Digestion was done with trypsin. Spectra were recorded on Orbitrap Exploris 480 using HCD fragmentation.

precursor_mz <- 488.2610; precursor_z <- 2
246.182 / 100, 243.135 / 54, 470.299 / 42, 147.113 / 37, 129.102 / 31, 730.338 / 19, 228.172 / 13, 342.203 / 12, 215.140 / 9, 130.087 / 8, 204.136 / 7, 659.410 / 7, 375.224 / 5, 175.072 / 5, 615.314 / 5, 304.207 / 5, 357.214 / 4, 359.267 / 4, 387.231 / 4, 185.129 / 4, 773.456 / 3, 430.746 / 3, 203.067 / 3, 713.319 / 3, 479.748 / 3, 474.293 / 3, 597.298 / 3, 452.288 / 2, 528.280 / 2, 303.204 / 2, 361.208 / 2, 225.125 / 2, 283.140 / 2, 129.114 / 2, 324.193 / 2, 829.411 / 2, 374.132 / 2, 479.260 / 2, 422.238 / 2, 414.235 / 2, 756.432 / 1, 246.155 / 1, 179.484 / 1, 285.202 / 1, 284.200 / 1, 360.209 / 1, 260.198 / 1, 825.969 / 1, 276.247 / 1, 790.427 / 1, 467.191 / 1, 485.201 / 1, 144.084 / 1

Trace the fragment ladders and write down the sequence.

The neutral mass calculated from the precursor m/z 488.2610 and charge 2+ is 974.507 Da.

The y ladder begins at 19.018 (water plus a proton) and is read from the C-terminus:
y1 147.113: +128.095 = K
y2 246.182: +99.069 = V
y3 361.208: +115.026 = D
y4 474.293: +113.085 = L/I
y6 659.410: +185.117 = tentatively G + K, order unknown
y7 773.456: +114.046 = N
From the final y ion to the full peptide (MH+): 202.06 = tentatively A + M, or C + V, or D + S, order unknown

Starting from a proton (1.007), the b series reads from the N-terminus:
b2 203.067: +202.060 = tentatively A + M, or C + V, or D + S, order unknown
b4 374.132: +171.065 = tentatively G + N, order unknown
b6 615.314: +241.182 = tentatively K + L/I, order unknown
b7 730.338: +115.024 = D
b8 829.411: +99.073 = V
Delta mass, final b ion to full peptide (MH+ minus water): 128.09 = K

Between the cleavages of b 374.132 and y 659.410, by the precursor mass: 57.02 = G
Between the cleavages of b 374.132 and y 474.293, by the precursor mass: 128.10 = K

Combined: {202.060}NGKLDVK. These steps give only the mass of each gap. I and L are not distinguished.

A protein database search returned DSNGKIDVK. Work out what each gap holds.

202.060 = DS (calculated 202.059)
Its calculated mass is 974.503 Da, and the precursor gives 974.507.

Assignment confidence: confident
Fragment assignments: 129.102 y1-H2O | 130.087 y1-NH3 | 147.113 y1 | 175.072 a2 | 203.067 b2 | 228.172 y2-H2O | 246.182 y2 | 357.214 KID internal | 361.208 y3 | 374.132 b4 | 387.231 y7++ | 414.235 GKID internal | 422.238 y8-NH3++ | 430.746 y8++ | 474.293 y4 | 479.260 prec-H2O++ | 479.748 prec-NH3++ | 485.201 b5-NH3 | 597.298 b6-H2O | 615.314 b6 | 659.410 y6 | 713.319 b7-NH3 | 730.338 b7 | 756.432 y7-NH3 | 773.456 y7 | 829.411 b8